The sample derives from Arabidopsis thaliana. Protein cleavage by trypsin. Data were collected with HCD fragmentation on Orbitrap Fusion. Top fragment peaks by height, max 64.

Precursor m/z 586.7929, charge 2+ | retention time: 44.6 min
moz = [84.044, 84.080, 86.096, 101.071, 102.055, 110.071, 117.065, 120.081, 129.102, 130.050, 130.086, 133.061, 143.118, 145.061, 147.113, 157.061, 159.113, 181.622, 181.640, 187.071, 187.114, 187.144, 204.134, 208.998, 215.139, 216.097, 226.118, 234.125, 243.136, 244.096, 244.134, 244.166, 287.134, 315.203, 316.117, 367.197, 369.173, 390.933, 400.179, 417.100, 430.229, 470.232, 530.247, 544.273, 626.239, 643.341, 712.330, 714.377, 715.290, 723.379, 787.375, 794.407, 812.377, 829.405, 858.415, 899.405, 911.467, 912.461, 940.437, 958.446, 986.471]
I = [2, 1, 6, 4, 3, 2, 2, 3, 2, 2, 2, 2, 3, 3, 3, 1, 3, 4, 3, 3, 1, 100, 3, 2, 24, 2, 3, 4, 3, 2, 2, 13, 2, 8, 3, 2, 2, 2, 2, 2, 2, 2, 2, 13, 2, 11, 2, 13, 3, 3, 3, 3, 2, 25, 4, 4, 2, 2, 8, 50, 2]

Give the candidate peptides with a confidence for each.
TLEDAVNDAPK - secure, 99%

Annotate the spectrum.
y1 +K at 147.113, y2 +P at 244.166, y3 +A at 315.203, y4 +D at 430.229, y5 +N at 544.273, y6 +V at 643.341, y7 +A at 714.377, y8 +D at 829.405, y9 +E at 958.446, b2 +TL at 215.139, b5 +EDA at 530.247, y1-H2O at 129.102, y1-NH3 at 130.086, y8-NH3 at 812.377, y9-H2O at 940.437, a2 at 187.144, internal DA at 187.071, internal LE at 243.136, internal EDA at 316.117, internal DAVN at 400.179, Imm-E-H2O at 84.044, Imm-K-NH3 at 84.080, Imm-L/I at 86.096, Imm-E at 102.055

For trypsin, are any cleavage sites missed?
No.

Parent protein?
Eukaryotic translation initiation factor 4G (EIF4G, Q76E23), residues 1625 to 1635; number of other genes with the same peptide: 3.